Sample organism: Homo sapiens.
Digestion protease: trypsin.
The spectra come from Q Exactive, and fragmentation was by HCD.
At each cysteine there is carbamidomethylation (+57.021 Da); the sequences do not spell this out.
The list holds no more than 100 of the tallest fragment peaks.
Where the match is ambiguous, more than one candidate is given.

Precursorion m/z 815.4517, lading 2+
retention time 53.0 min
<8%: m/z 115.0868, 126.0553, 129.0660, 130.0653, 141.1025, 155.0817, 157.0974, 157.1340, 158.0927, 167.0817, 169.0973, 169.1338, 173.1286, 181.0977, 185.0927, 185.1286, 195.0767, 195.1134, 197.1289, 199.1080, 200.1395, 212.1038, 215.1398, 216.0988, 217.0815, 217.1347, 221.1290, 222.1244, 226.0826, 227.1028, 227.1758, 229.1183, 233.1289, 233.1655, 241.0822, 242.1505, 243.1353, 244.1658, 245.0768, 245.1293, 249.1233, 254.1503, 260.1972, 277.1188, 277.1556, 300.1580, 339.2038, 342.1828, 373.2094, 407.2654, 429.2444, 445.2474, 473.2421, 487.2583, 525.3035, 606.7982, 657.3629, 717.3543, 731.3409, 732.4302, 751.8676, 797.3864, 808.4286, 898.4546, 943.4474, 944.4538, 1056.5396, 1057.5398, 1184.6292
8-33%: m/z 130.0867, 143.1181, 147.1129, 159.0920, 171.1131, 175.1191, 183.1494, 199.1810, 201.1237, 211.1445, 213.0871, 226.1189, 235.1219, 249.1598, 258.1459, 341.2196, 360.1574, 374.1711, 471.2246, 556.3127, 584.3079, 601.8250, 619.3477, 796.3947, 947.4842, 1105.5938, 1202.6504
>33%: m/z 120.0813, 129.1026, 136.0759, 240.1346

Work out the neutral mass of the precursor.
1628.889 Da [(m/z − 1.00728) × 2].

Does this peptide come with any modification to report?
No modification to report.

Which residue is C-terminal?
Lysine, symbol K.

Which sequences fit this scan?
GIEKPPFELPDFIK
Reliability: 0.99

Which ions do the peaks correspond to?
129.1026 y(1)-H2O, 120.0813 immonium F, 143.1181 a(2), 1202.6504 y(10), 619.3477 y(5), 147.1129 y(1), 471.2246 internal-PPFE, 584.3079 internal-PPFEL, 171.1131 b(2), 130.0867 y(1)-NH3, 601.8250 y(10)^2, 360.1574 internal-PDF, 374.1711 internal-PFE, 1105.5938 y(9), 407.2654 y(3), 525.3035 b(5), 300.1580 b(3), 487.2583 internal-PFEL, 260.1972 y(2), 473.2421 internal-LPDF, 657.3629 y(11)-NH3^2, 732.4302 y(6), 342.1828 internal-PPF, 1184.6292 y(10)-H2O

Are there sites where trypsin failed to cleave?
Zero.

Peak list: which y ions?
y1, y2, y3, y5, y6, y9 and y10.